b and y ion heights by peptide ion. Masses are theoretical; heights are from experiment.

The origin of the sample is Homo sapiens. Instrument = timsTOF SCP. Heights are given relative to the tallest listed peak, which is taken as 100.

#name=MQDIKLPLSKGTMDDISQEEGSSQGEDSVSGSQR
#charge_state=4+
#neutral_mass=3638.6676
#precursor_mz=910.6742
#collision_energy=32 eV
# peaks
pk 303.178 42 "y2+";
pk 375.133 67 "b3+";
pk 390.210 34 "y3+";
pk 447.231 41 "y4+";
pk 488.217 24 "b4+";
pk 511.231 36 "y10++";
pk 513.786 80 "b9++";
pk 534.263 100 "y5+";
pk 575.260 28 "y11++";
pk 577.834 32 "b10++";
pk 616.312 22 "b5+";
pk 618.776 45 "y12++";
pk 633.331 65 "y6+";
pk 662.292 52 "y13++";
pk 690.803 30 "y14++";
pk 720.363 49 "y7+";
pk 722.389 13 "b13++";
pk 729.396 33 "b6+";
pk 779.902 40 "b14++";
pk 835.390 63 "y8+";
pk 837.415 11 "b15++";
pk 893.958 40 "b16++";
pk 927.391 25 "y18++";
pk 964.433 28 "y9+";
pk 1021.454 28 "y10+";
pk 1026.565 30 "b9+";
pk 1066.024 24 "b19++";
pk 1130.545 11 "b20++";
pk 1149.513 13 "y11+";
pk 1202.572 14 "b22++";
pk 1236.545 21 "y12+"
//

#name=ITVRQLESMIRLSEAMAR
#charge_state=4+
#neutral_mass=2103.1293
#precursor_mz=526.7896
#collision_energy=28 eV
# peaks
pk 377.197 31 "y3+";
pk 448.234 58 "y4+";
pk 467.250 31 "y8++";
pk 470.309 37 "b4+";
pk 523.792 60 "y9++";
pk 529.787 47 "b9++";
pk 577.276 42 "y5+";
pk 589.313 21 "y10++";
pk 598.367 43 "b5+";
pk 632.829 69 "y11++";
pk 664.308 13 "y6+";
pk 664.379 100 "b11++";
pk 697.350 32 "y12++";
pk 711.451 33 "b6+";
pk 777.392 16 "y7+";
pk 817.921 28 "y14++";
pk 840.494 16 "b7+";
pk 1058.566 14 "b9+"
//

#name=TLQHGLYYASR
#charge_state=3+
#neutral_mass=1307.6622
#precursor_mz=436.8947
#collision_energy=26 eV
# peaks
pk 262.151 58 "y2+";
pk 333.188 70 "y3+";
pk 480.257 63 "b4+";
pk 483.743 81 "y8++";
pk 496.251 100 "y4+";
pk 537.278 60 "b5+";
pk 604.315 63 "y10++";
pk 650.362 40 "b6+";
pk 659.315 97 "y5+";
pk 772.399 51 "y6+";
pk 813.425 21 "b7+";
pk 829.420 66 "y7+";
pk 966.479 27 "y8+"
//

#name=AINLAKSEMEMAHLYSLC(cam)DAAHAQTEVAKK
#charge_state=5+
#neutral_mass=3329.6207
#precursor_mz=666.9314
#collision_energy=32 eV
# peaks
pk 275.208 89 "y2+";
pk 299.171 89 "b3+";
pk 346.245 47 "y3+";
pk 412.255 64 "b4+";
pk 414.235 83 "b8++";
pk 445.313 37 "y4+";
pk 483.293 64 "b5+";
pk 506.283 69 "y9++";
pk 541.801 85 "y10++";
pk 544.276 57 "b10++";
pk 577.320 54 "y11++";
pk 634.833 100 "y12++";
pk 675.404 22 "y6+";
pk 698.420 24 "b7+";
pk 713.844 46 "b13++";
pk 714.849 81 "y13++";
pk 771.391 74 "y14++";
pk 803.462 57 "y7+";
pk 814.907 76 "y15++";
pk 827.462 61 "b8+";
pk 874.499 73 "y8+";
pk 896.438 82 "y16++";
pk 1087.545 41 "b10+";
pk 1122.549 47 "y20++"
//

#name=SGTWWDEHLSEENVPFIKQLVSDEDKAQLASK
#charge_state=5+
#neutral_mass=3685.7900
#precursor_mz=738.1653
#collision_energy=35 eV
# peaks
pk 234.145 84 "y2+";
pk 246.108 48 "b3+";
pk 418.266 100 "y4+";
pk 430.745 50 "y8++";
pk 546.325 67 "y5+";
pk 600.259 43 "b10++";
pk 617.362 64 "y6+";
pk 618.267 59 "b5+";
pk 645.830 78 "y12++";
pk 702.372 19 "y13++";
pk 733.294 70 "b6+";
pk 745.457 9 "y7+";
pk 766.402 43 "y14++";
pk 830.449 96 "y15++";
pk 860.484 50 "y8+";
pk 886.991 50 "y16++";
pk 960.525 43 "y17++";
pk 989.526 36 "y9+";
pk 999.396 26 "b8+";
pk 1009.052 84 "y18++"
//

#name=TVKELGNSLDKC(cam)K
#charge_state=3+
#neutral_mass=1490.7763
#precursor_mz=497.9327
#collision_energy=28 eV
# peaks
pk 275.636 77 "y4++";
pk 286.176 44 "b5++";
pk 307.143 37 "y2+";
pk 375.694 39 "y6++";
pk 432.716 100 "y7++";
pk 435.238 18 "y3+";
pk 458.261 38 "b4+";
pk 461.227 71 "y8++";
pk 517.769 47 "y9++";
pk 529.280 62 "b10++";
pk 550.265 90 "y4+";
pk 571.345 34 "b5+";
pk 582.290 45 "y10++";
pk 593.327 46 "b11++";
pk 628.366 42 "b6+";
pk 646.337 61 "y11++";
pk 663.349 42 "y5+";
pk 673.343 10 "b12++";
pk 695.872 20 "y12++";
pk 742.409 70 "b7+";
pk 750.381 18 "y6+";
pk 829.441 43 "b8+";
pk 921.446 46 "y8+"
//

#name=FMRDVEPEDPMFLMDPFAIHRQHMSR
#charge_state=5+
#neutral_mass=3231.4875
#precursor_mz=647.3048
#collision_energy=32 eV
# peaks
pk 279.116 43 "b2+";
pk 389.681 33 "b6++";
pk 393.191 26 "y3+";
pk 407.709 56 "y6++";
pk 435.217 33 "b3+";
pk 438.208 73 "b7++";
pk 476.238 27 "y7++";
pk 502.729 39 "b8++";
pk 530.250 11 "y4+";
pk 532.780 51 "y8++";
pk 550.244 42 "b4+";
pk 560.242 18 "b9++";
pk 568.299 78 "y9++";
pk 608.769 57 "b10++";
pk 641.833 100 "y10++";
pk 649.313 55 "b5+";
pk 674.289 5 "b11++";
pk 690.359 97 "y11++";
pk 747.873 41 "y12++";
pk 778.355 33 "b6+";
pk 804.365 43 "b13++";
pk 813.393 31 "y13++";
pk 814.410 37 "y6+";
pk 869.935 11 "y14++";
pk 943.469 31 "y15++";
pk 1004.451 37 "b8+";
pk 1119.478 28 "b9+"
//